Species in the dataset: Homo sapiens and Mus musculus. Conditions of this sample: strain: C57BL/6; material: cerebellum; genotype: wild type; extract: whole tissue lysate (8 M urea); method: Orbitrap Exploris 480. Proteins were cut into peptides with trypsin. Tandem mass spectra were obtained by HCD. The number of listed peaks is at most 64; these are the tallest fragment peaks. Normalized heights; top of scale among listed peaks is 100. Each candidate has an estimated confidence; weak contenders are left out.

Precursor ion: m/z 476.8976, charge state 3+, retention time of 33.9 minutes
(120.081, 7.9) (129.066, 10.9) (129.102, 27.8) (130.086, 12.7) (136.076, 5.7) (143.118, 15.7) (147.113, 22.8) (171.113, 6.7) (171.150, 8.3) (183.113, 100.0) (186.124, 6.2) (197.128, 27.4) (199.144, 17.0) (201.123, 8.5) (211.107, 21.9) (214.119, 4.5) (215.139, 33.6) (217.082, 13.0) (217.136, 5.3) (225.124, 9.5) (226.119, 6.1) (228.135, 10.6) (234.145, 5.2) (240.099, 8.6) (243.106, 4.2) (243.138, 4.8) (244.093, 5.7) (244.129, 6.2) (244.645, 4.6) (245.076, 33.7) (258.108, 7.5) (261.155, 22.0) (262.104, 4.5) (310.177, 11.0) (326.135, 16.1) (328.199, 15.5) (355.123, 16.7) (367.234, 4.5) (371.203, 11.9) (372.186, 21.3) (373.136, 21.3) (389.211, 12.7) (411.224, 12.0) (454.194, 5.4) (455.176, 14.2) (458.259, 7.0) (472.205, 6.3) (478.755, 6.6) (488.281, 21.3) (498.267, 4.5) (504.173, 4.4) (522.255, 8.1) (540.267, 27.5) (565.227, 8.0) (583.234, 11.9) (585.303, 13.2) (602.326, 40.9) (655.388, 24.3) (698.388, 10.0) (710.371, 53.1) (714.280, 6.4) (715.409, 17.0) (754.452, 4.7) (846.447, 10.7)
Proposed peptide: (pyro)-EVDEQMLNVQNK
Confidence: fair, 70%
Neutral mass: 1427.671 Da
Fragment matches: 129.102 is y1-H2O | 130.086 is y1-NH3 | 147.113 is y1 | 183.113 is a2 | 186.124 is internal-NV-CO | 211.107 is b2 | 214.119 is internal-NV | 217.082 is internal-DE-CO | 228.135 is internal-LN | 240.099 is internal-EQ-H2O | 243.106 is internal-QN | 244.129 is y2-NH3 | 244.645 is y4²⁺ | 245.076 is internal-DE | 258.108 is internal-EQ | 261.155 is y2 | 326.135 is b3 | 355.123 is internal-DEQ-H2O | 371.203 is y3-H2O | 372.186 is y3-NH3 | 373.136 is internal-DEQ | 389.211 is y3 | 455.176 is b4 | 472.205 is internal-VDEQ | 488.281 is y4 | 504.173 is internal-DEQM | 565.227 is b5-H2O | 583.234 is b5 | 585.303 is y5-NH3 | 602.326 is y5 | 698.388 is y6-NH3 | 714.280 is b6 | 715.409 is y6 | 846.447 is y7